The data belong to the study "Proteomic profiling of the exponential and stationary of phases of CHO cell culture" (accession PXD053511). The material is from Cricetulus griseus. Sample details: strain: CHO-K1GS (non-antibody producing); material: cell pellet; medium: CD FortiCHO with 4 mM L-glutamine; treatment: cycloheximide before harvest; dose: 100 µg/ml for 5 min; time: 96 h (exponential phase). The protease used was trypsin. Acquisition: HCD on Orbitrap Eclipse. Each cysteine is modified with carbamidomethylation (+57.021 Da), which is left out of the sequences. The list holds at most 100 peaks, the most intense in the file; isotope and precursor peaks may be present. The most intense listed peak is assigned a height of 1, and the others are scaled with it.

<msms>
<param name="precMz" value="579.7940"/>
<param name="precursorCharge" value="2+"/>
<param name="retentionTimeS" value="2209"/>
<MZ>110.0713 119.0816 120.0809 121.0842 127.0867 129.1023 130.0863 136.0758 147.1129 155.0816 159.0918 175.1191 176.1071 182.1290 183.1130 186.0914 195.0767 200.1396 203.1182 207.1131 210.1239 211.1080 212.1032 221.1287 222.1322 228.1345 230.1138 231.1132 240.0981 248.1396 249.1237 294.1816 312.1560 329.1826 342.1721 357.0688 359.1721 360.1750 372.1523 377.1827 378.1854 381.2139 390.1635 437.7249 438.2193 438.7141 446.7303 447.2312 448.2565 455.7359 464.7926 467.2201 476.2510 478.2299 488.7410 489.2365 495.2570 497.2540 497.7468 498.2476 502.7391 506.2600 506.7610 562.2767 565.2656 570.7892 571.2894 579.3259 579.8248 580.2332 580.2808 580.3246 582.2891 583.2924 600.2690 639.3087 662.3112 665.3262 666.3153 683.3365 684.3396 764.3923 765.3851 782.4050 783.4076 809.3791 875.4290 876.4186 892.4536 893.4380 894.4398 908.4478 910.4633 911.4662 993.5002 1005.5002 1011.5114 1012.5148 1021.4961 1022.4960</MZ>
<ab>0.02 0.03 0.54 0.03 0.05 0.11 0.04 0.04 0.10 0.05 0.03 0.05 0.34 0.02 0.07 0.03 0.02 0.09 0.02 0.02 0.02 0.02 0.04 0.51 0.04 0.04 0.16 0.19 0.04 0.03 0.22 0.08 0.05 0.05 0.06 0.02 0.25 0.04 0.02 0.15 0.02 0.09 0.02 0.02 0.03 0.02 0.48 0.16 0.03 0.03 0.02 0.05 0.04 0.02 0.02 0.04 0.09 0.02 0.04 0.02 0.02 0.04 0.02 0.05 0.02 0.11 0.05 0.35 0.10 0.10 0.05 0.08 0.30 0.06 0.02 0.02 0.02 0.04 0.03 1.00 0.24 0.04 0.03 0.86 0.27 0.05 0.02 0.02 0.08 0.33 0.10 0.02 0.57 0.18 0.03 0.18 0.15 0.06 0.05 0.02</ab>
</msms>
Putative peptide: FTQVTSNSFK
Match probability: 99%
Modified residues: none
Elemental formula: C52H79N13O17
Calculated mass: 1157.5717 Da
Mass error: +1.5 ppm
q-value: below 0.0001
Marked peaks: 683.3365 is y6+; 782.4050 is y7+; 910.4633 is y8+; 120.0809 is Imm-F; 221.1287 is a2+; 446.7303 is y8-H2O++; 893.4380 is y8-NH3+; 582.2891 is y5+; 783.4076 is y7+ isotope; 359.1721 is b3-H2O+; 684.3396 is y6+ isotope; 249.1237 is b2+; 231.1132 is b2-H2O+; 911.4662 is y8+ isotope; 230.1138 is internal TQ; 447.2312 is y8-H2O++ isotope; 1011.5114 is y9+; 377.1827 is b3+; 570.7892 is prec-H2O++; 129.1023 is y1-H2O+; 147.1129 is y1+; 894.4398 is y8-NH3+ isotope; 200.1396 is internal QV-CO; 495.2570 is y4+; 381.2139 is y3+; 892.4536 is y8-H2O+; 294.1816 is y2+; 342.1721 is y6++; 1012.5148 is y9+ isotope; 583.2924 is y5+ isotope; 329.1826 is internal TQV; 571.2894 is prec-H2O++ isotope; 228.1345 is internal QV; 130.0863 is y1-NH3+; 476.2510 is b4+; 497.7468 is y9-NH3++; 222.1322 is a2+ isotope; 764.3923 is y7-H2O+; 506.2600 is y9++; 212.1032 is internal TQ-H2O; 360.1750 is b3-H2O+ isotope; 665.3262 is y6-H2O+; 455.7359 is y8++; 666.3153 is y6-NH3+; 448.2565 is a4+; 121.0842 is Imm-F isotope; 765.3851 is y7-NH3+; 993.5002 is y9-H2O+; 478.2299 is y4-NH3+; 378.1854 is b3+ isotope; 565.2656 is y5-NH3+; 390.1635 is internal TSNS; 506.7610 is y9++ isotope; 498.2476 is y9-NH3++ isotope; 497.2540 is y9-H2O++